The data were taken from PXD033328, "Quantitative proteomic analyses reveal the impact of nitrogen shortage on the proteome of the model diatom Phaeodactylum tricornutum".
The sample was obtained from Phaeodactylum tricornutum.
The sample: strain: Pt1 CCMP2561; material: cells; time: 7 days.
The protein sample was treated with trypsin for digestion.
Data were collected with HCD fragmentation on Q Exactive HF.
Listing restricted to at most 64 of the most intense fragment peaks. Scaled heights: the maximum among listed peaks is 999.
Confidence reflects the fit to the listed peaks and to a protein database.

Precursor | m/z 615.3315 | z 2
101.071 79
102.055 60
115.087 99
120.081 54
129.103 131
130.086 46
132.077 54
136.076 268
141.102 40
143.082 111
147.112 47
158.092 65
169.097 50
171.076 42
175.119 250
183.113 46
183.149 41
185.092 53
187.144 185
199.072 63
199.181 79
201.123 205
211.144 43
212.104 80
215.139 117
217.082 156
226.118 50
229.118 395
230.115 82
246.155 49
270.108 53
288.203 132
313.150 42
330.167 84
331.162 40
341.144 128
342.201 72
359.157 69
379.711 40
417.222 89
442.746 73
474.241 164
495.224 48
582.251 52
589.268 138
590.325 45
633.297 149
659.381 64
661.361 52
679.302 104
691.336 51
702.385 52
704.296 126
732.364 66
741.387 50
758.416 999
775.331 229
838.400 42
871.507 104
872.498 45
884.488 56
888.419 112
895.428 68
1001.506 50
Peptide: AASELPATASGVR
Match confidence: highly likely, 90%
Other candidates: -
Error: +5.9 ppm
Bonds covered: 8 of 12
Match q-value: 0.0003
Organism: Phaeodactylum tricornutum
Fragment annotation:
101.071 79 ?
102.055 60 immonium E
115.087 99 a2+
120.081 54 ?
129.103 131 ?
130.086 46 ?
132.077 54 ?
136.076 268 ?
141.102 40 ?
143.082 111 b2+
147.112 47 ?
158.092 65 y1-NH3+
169.097 50 ?
171.076 42 ?
175.119 250 y1+
183.113 46 ?
183.149 41 ?
185.092 53 ?
187.144 185 ?
199.072 63 ?
199.181 79 ?
201.123 205 ?
211.144 43 ?
212.104 80 b3-H2O+
215.139 117 ?
217.082 156 ?
226.118 50 ?
229.118 395 ?
230.115 82 b3+
246.155 49 ?
270.108 53 ?
288.203 132 ?
313.150 42 ?
330.167 84 SEL internal
331.162 40 a4+
341.144 128 b4-H2O+
342.201 72 ?
359.157 69 b4+
379.711 40 y8++
417.222 89 ?
442.746 73 ?
474.241 164 ?
495.224 48 ?
582.251 52 ?
589.268 138 ?
590.325 45 y6+
633.297 149 ?
659.381 64 ?
661.361 52 y7+
679.302 104 ?
691.336 51 ?
702.385 52 ?
704.296 126 ?
732.364 66 ?
741.387 50 b8+
758.416 999 y8+
775.331 229 ?
838.400 42 ?
871.507 104 y9+
872.498 45 ?
884.488 56 ?
888.419 112 ?
895.428 68 ?
1001.506 50 ?